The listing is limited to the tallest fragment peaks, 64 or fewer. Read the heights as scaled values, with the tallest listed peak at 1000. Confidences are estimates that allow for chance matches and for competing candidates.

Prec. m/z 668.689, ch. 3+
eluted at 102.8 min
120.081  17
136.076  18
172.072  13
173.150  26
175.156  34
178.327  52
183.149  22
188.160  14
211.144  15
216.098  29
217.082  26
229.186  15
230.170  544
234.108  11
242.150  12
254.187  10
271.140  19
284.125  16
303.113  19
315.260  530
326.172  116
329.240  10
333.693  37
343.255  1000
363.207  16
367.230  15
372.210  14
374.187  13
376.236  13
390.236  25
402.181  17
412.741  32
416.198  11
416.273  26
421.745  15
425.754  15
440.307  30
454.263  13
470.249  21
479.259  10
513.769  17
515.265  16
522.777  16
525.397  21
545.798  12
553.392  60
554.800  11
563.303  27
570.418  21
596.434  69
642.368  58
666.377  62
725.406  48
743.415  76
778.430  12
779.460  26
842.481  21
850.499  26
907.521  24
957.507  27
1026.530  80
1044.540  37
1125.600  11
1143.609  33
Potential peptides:
* (tmt)-VSPETVDSVIMGNVLQS, probability 0.90
Modified residues: a TMT 6/10/11-plex tag on the N-terminus | Chemical formula: C83[13C]4H147N20[15N]O30S | Calculated monoisotopic mass: 2003.0448 Da | Share of listed intensity explained: 28% | Cleavages seen: 9 of 16 | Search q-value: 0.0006 | From protein: 3-ketoacyl-CoA thiolase, mitochondrial (ACAA2, P42765) | Residues: 46-62 | Protein's organism: Homo sapiens | Peptide ends: one end was not made by the enzyme | Order not shown by the fragments: P3-E4, I10-L15, Q16-S17
Annotation:
230.170 → tag ion
1026.530 → b8-H2O
743.415 → b5
642.368 → b4
725.406 → b5-H2O
1044.540 → b8
1143.609 → b9
216.098 → y2-H2O
957.507 → b7
217.082 → y2-NH3
416.273 → b2
842.481 → b6
1125.600 → b9-H2O
234.108 → y2
329.240 → b1

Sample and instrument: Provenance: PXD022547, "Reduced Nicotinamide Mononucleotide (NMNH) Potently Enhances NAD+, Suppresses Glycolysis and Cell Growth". Organism of origin: Homo sapiens. Experimental condition: material: cultured cells. The protein sample was treated with trypsin for digestion. Acquired on Orbitrap Fusion Lumos with HCD.